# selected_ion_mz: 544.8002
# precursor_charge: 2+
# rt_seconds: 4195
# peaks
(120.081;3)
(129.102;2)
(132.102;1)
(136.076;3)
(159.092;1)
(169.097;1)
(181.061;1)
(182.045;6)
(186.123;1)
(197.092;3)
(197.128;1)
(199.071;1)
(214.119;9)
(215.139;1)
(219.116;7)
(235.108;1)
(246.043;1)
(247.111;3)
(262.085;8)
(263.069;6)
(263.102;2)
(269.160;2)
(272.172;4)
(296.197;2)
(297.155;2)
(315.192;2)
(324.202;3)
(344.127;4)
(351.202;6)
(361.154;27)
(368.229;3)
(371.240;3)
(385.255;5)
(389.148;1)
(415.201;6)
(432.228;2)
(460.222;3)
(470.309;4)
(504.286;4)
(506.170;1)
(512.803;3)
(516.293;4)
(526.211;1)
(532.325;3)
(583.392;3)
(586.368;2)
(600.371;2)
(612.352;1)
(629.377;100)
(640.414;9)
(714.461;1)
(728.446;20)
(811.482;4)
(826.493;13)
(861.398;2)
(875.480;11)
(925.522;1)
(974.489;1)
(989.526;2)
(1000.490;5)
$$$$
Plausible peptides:
1. VNM(ox)VPFPRL - 0.99
PTMs: oxidation on M3 | Elemental formula: C50H81N13O12S | Intensity explained: 68% | Backbone bonds with an ion: 7 of 8 | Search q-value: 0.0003 | Measured neutral mass: 1087.586 Da | Residues the ladder does not order: P7-R8
Peaks accounted for:
120.081 Imm-F
132.102 y1
186.123 a2
197.092 b2-NH3
197.128 int(VP)
214.119 b2
219.116 int(M(ox)V-CO)
247.111 int(M(ox)V)
262.085 int(NM(ox))
297.155 b3-CH4SO
315.192 y5++
344.127 b3-NH3
361.154 b3
368.229 y3-NH3
385.255 y3
432.228 a4
460.222 b4
512.803 p-CH4SO++
532.325 y4
612.352 y5-NH3
629.377 y5
728.446 y6
811.482 y7-CH4SO
875.480 y7
925.522 y8-CH4SO
989.526 y8

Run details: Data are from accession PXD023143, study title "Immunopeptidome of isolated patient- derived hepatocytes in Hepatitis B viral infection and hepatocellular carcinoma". Material from Homo sapiens was analysed. Conditions of this sample: extract: HLA-I bound peptides (immunoprecipitation). Prep note: protease digestion skipped. Setup: Orbitrap Fusion Lumos, HCD.